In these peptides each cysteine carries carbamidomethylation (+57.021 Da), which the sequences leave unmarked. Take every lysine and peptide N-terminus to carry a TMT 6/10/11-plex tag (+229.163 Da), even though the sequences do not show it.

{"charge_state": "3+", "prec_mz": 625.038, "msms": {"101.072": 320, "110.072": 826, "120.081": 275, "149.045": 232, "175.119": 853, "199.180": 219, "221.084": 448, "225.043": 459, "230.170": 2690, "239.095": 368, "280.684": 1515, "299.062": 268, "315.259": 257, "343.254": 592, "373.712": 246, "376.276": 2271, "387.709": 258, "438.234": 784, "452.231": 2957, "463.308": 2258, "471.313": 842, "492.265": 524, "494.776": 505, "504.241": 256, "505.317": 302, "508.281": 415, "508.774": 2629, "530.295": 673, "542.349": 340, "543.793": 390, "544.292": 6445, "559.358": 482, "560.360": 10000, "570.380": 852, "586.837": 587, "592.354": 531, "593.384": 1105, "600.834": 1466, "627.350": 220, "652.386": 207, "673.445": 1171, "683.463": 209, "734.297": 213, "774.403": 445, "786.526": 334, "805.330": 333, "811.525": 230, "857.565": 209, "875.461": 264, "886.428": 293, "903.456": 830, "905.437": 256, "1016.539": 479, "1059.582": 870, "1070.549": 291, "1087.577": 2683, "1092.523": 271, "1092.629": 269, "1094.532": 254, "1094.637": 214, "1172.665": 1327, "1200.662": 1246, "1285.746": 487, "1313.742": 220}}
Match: RVCEEIAIIPSK
Confidence: 99%
Share of listed intensity explained: 72%
Neutral mass: 1872.092 Da
Order not fixed by the main ion series: R1-E4
Assigned peaks: 376.276 y1, 463.308 y2, 560.360 y3, 280.684 y3++, 673.445 y4, 786.526 y5, 857.565 y6, 387.709 b4++, 903.456 b5, 452.231 b5++, 1016.539 b6, 508.774 b6++, 1087.577 b7, 544.292 b7++, 1200.662 b8, 600.834 b8++, 1313.742 b9, 542.349 y3-H2O, 886.428 b5-NH3, 1070.549 b7-NH3, 875.461 a5, 1059.582 a7, 1172.665 a8, 1285.746 a9, 230.170 cleaved tag

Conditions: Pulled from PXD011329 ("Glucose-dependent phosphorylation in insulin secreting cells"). Organism: Rattus norvegicus. Sample conditions: strain: INS-1E; material: cell lysate; medium: Krebs-Ringer bicarbonate HEPES buffer; multiplexed conditions: high glucose 16.7 mM and low glucose 2.5 mM at 5, 30 and 60 min. Protease used: trypsin. Acquisition was done on LTQ Orbitrap Elite.